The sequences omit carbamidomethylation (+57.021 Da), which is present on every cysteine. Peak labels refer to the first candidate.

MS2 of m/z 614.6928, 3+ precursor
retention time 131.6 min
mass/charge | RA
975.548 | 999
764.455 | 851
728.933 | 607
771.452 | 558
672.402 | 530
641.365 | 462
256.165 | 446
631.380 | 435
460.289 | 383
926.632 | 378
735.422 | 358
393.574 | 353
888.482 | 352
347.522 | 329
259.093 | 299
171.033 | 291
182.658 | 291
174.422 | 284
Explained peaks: 631.380 y5+ | 975.548 y8+ +SEK | 672.402 y12++ | 728.933 y13++ +I | 764.455 y14++ +A | 641.365 b7+ | 256.165 int AIA
Best match: DAKAIAALISEKLETLR [90%]
PTMs: none | Molecular formula: C81H144N22O26 | Calculated mass: 1841.0622 Da | Error: -3.1 ppm | Bonds covered: 6 of 16 | Protein match: DnaJ homolog subfamily C member 10 (DNAJC10, Q8IXB1) | Species: Homo sapiens | Residues whose order the peaks leave open: D1-K3, S10-K12, L13-R17

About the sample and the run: Origin (species): Homo sapiens. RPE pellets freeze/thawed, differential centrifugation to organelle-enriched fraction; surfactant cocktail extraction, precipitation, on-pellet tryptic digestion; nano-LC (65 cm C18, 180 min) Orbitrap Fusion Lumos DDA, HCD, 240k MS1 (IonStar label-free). The sample: material: retinal pigment epithelium, organelle-enriched fraction; clinical group: no AMD (Minnesota Grading System stage 1). Peptides were produced with trypsin as the protease. Which instrument? Orbitrap Fusion Lumos.